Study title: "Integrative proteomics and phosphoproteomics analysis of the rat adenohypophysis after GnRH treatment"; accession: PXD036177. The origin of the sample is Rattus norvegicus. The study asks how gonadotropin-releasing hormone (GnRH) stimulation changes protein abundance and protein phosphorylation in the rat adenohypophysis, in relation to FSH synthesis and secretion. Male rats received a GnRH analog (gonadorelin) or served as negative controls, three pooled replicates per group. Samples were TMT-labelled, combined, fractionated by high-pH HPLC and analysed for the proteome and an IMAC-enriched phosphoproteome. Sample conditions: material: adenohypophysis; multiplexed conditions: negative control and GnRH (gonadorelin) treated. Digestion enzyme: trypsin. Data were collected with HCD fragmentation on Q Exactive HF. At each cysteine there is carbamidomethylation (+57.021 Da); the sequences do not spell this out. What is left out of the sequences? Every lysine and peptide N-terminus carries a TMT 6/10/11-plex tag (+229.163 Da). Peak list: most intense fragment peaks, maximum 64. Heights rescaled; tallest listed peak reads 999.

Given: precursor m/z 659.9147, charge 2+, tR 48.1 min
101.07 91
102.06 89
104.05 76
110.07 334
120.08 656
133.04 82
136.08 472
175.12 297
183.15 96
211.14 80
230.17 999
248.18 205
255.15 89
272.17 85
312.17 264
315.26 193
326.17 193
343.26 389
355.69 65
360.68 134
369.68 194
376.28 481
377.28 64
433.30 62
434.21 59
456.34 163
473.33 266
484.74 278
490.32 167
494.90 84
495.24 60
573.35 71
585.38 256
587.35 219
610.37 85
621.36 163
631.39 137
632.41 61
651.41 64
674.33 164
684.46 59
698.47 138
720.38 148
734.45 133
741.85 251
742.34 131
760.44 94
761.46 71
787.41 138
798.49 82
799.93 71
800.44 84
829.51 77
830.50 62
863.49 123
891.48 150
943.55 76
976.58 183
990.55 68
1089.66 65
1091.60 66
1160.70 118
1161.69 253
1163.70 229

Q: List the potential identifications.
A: LLELMNK (confidence 0.99)

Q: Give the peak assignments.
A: 102.06: imm E | 104.05: imm M | 230.17: cleaved tag | 315.26: a1 | 343.26: b1 | 376.28: y1 | 456.34: b2 | 490.32: y2 | 585.38: b3 | 621.36: y3 | 651.41: precursor-NH3 2+ | 698.47: b4 | 734.45: y4 | 829.51: b5 | 863.49: y5 | 943.55: b6 | 976.58: y6

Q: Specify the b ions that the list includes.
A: b1, b2, b3, b4, b5 and b6.

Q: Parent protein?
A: Dual specificity tyrosine-phosphorylation-regulated kinase 1A (Dyrk1a, Q63470), residues 206 to 212.

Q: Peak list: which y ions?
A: y1, y2, y3, y4, y5 and y6.

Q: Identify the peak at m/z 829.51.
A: Ion b5 is the peak at m/z 829.51: the first 5 residues (LLELM), charge 1+.